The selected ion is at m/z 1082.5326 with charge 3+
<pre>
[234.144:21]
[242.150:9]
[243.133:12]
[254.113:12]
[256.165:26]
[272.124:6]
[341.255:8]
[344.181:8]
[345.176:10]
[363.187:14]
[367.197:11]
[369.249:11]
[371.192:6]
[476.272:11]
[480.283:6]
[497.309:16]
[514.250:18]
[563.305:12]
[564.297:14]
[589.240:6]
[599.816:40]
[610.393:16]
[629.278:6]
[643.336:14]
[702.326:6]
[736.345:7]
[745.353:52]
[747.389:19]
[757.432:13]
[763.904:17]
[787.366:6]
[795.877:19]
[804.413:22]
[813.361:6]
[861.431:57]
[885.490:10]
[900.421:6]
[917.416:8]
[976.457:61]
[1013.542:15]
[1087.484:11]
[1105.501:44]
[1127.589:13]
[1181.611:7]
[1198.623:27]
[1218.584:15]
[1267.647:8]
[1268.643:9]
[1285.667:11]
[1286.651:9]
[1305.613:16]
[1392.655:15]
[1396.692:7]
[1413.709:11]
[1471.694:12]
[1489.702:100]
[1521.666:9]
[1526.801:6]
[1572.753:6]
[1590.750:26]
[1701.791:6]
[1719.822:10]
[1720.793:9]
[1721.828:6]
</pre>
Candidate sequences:
1) LAALQLM(ox)QQNASQLETPSSLEN(deam)GGPSSLESK (firm, 99%)
Mods: oxidation on M7 and deamidation on N22
Mass error: -0.3 ppm
Backbone bonds with an ion: 26 of 30
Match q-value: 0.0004
Source protein: Clustered mitochondria protein homolog (CLUH, O75153)
Protein positions: 623-653
Residues the ladder does not order: L1-A3, P25-S26, S30-K31
Peaks accounted for:
<pre>
[234.144:21] y(2)
[242.150:9] internal LQ
[243.133:12] internal LE
[254.113:12] internal PSS-18
[256.165:26] b(3)
[272.124:6] internal PSS
[341.255:8] a(4)
[344.181:8] internal LET
[345.176:10] y(3)-18
[363.187:14] y(3)
[367.197:11] ?
[369.249:11] b(4)
[371.192:6] internal QLE
[476.272:11] y(4)
[480.283:6] b(5)-17
[497.309:16] b(5)
[514.250:18] internal PSSLE
[563.305:12] y(5)
[564.297:14] ?
[589.240:6] ?
[599.816:40] ?
[610.393:16] b(6)
[629.278:6] internal PSSLEN(deam)
[643.336:14] ?
[702.326:6] ?
[736.345:7] y(15)-18(2+)
[745.353:52] y(15)(2+)
[747.389:19] y(7)
[757.432:13] b(7)
[763.904:17] ?
[787.366:6] y(16)-17(2+)
[795.877:19] y(16)(2+)
[804.413:22] y(8)
[813.361:6] ?
[861.431:57] y(9)
[885.490:10] b(8)
[900.421:6] ?
[917.416:8] ?
[976.457:61] y(10)
[1013.542:15] b(9)
[1087.484:11] y(11)-18
[1105.501:44] y(11)
[1127.589:13] b(10)
[1181.611:7] b(11)-17
[1198.623:27] b(11)
[1218.584:15] y(12)
[1267.647:8] b(12)-18
[1268.643:9] b(12)-17
[1285.667:11] b(12)
[1286.651:9] ?
[1305.613:16] y(13)
[1392.655:15] y(14)
[1396.692:7] b(13)-17
[1413.709:11] b(13)
[1471.694:12] y(15)-18
[1489.702:100] y(15)
[1521.666:9] ?
[1526.801:6] b(14)
[1572.753:6] y(16)-18
[1590.750:26] y(16)
[1701.791:6] y(17)-18
[1719.822:10] ?
[1720.793:9] ?
[1721.828:6] ?
</pre>

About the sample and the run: Organisms in this study: Homo sapiens and Mus musculus. The protein sample was treated with trypsin for digestion. Instrument: Q Exactive.